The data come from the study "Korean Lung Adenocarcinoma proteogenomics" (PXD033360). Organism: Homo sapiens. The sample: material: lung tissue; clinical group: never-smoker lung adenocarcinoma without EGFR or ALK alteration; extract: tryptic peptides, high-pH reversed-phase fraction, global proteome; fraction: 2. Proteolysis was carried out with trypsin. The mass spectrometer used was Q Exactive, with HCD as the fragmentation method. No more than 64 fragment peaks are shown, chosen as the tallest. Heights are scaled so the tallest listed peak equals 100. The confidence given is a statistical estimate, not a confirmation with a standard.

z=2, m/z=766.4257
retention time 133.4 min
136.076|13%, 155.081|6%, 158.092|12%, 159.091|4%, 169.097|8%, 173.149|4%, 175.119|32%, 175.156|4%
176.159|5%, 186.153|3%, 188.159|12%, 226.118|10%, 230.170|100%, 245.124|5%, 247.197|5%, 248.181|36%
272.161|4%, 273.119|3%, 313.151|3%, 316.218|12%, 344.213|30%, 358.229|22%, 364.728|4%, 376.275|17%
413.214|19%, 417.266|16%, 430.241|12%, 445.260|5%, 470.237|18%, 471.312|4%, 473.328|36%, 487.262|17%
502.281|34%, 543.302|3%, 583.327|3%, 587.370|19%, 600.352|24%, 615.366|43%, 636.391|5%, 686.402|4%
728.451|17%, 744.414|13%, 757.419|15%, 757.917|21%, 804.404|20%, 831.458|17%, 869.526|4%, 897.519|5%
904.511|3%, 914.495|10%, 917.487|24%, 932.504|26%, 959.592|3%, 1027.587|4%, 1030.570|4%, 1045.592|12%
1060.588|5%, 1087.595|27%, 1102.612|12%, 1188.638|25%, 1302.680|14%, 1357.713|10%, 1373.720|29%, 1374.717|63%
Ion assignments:
  175.119 y1 +R
  430.241 y4 +PAS
  487.262 y5 +G
  600.352 y6 +I
  804.404 y8 +CT
  917.487 y9 +I
  1030.570 y10 +I
  1087.595 y11 +G
  1188.638 y12 +T
  344.213 b1 +[TMT6plex]-N
  445.260 b2 +T
  502.281 b3 +G
  615.366 b4 +I
  728.451 b5 +I
  831.458 b6 +C
  932.504 b7 +T
  1045.592 b8 +I
  1102.612 b9 +G
  158.092 y1-NH3
  245.124 y2-NH3
  413.214 y4-NH3
  470.237 y5-NH3
  914.495 b7-H2O
  1027.587 b8-H2O
  316.218 a1
  417.266 a2
  587.370 a4
  904.511 a7
  757.419 prec-H2O++
  757.917 prec-NH3++
  155.081 int(GP)
  169.097 int(PA)
  226.118 int(GPA)
  272.161 int(TGI)
  313.151 int(GPAS)
  230.170 intact tag
Top candidate: [TMT6plex]-NTGIICTIGPASR
Confidence: near certain, 99%
Modified residues: a TMT 6/10/11-plex tag on the N-terminus | Theoretical neutral mass: 1530.8391 Da | Intensity explained: 67% | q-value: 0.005 | Source protein: Pyruvate kinase PKM (PKM, P14618) | Taxon: Homo sapiens | Residues whose order the peaks leave open: P10-S12